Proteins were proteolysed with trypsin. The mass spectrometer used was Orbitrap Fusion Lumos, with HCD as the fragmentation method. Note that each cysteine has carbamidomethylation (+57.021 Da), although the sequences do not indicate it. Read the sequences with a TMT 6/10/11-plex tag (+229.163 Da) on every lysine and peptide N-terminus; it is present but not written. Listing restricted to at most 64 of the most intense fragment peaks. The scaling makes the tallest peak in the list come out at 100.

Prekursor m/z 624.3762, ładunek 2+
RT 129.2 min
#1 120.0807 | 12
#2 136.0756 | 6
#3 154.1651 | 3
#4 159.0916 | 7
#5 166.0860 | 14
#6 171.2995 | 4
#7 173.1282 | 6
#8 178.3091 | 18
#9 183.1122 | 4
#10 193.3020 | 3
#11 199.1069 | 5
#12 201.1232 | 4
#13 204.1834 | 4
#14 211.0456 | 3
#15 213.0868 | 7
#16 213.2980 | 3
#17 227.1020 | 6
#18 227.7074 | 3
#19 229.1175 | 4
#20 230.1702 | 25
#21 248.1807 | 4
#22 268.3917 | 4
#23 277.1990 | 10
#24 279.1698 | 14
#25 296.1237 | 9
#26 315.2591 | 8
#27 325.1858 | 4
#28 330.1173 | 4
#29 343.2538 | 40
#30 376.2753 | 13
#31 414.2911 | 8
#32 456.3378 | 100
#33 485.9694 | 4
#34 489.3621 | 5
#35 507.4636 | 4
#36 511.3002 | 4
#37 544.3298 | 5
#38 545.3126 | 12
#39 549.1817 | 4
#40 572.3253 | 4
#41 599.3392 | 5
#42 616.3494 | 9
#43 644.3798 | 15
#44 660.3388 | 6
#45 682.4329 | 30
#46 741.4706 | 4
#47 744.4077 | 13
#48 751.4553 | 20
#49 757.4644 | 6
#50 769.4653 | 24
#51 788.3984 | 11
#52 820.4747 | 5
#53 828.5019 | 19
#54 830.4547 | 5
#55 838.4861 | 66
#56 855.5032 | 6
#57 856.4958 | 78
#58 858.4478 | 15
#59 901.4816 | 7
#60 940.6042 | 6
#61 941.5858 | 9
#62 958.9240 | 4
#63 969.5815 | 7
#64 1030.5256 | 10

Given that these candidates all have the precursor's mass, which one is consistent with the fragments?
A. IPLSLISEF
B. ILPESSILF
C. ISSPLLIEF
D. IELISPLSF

It is B, ILPESSILF. Matching the b and y ions to the spectrum gives 2 for A, 8 for B, 2 for C and 2 for D.

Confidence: high, 99%
Peak annotations:
Imm-F: 120.0807
y1: 166.0860
internal SI-CO: 173.1282
internal SI-H2O: 183.1122
internal PE-CO: 199.1069
internal SI: 201.1232
internal PE: 227.1020
whole tag: 230.1702
y2: 279.1698
a1: 315.2591
b1: 343.2538
b2: 456.3378
b4: 682.4329
a5: 741.4706
b5-H2O: 751.4553
b5: 769.4653
a6: 828.5019
b6-H2O: 838.4861
b6: 856.4958
a7: 941.5858
b7: 969.5815